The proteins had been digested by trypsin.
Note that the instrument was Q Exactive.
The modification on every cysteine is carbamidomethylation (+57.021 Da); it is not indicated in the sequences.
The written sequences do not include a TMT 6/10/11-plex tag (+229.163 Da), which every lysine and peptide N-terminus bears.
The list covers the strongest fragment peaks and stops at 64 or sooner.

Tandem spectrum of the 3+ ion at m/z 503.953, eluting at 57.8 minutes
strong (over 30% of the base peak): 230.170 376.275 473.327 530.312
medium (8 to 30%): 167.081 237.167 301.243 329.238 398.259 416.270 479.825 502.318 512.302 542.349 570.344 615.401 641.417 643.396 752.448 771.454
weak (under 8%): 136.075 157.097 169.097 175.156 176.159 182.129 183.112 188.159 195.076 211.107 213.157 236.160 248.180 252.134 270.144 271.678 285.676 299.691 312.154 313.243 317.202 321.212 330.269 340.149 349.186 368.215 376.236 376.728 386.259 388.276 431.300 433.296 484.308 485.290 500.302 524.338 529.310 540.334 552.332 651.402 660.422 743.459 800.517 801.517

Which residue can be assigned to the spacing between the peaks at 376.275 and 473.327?
Taking the difference yields 97.052, in agreement with proline (P), residue mass 97.053.

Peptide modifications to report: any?
Yes, modified as follows: phosphorylation on S7.

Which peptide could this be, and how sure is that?
VSNLQVS[+79.9663]PK (confidence 99%)

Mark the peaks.
b(3) 530.312; intact tag 230.170; y(1) 376.275; y(2) 473.327; b(2) 416.270; b(4) 643.396; b(1) 329.238; a(3) 502.318; a(4) 615.401; y(4)-H3PO4 641.417; y(3)-H3PO4 542.349; a(1) 301.243; b(5) 771.454; y(2) 2+ 237.167; b(3)-H2O 512.302; b(2)-H2O 398.259; a(5) 743.459; a(2) 388.276; y(4)-H3PO4 2+ 321.212; y(3)-H3PO4 2+ 271.678; y(3)-NH3 2+ 312.154

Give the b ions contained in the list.
b1, b2, b3, b4 and b5.

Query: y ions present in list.
y1 and y2.

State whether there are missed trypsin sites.
Missed sites: 0.

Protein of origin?
Phosphatidylinositol 4-phosphate 3-kinase C2 domain-containing subunit alpha (PIK3C2A, O00443), residues 253 to 261.